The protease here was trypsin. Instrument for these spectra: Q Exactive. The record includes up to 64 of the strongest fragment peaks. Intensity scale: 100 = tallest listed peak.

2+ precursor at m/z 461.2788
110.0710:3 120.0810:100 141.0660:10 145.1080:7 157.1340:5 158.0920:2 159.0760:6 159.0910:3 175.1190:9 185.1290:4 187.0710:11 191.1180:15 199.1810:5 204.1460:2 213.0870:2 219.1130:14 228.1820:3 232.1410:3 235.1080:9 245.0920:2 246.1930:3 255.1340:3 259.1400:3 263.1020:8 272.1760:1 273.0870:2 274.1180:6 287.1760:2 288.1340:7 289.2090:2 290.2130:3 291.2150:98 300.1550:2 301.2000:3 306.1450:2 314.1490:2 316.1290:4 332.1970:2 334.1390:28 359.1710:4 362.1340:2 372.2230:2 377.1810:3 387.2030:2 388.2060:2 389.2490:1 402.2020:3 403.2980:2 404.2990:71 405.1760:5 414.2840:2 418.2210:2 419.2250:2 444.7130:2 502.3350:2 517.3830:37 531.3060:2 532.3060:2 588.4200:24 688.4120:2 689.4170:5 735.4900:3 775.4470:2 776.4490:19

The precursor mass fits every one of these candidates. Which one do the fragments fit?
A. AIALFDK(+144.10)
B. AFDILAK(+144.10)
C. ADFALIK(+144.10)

C = ADFALIK(+144.10).

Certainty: 0.95
Annotated peaks: imm. F (120.0810), y1 (291.2150), y2 (404.2990), y3 (517.3830), b3 (334.1390), y4 (588.4200), internal-FA-CO (191.1180), internal-FA (219.1130), b2 (187.0710), internal-DF-CO (235.1080), internal-DF (263.1020), whole tag (145.1080), a2 (159.0760), internal-AL-CO (157.1340), b4 (405.1760), internal-AL (185.1290), b3-H2O (316.1290), y5 (735.4900), a4 (377.1810), internal-FAL (332.1970), a3 (306.1450)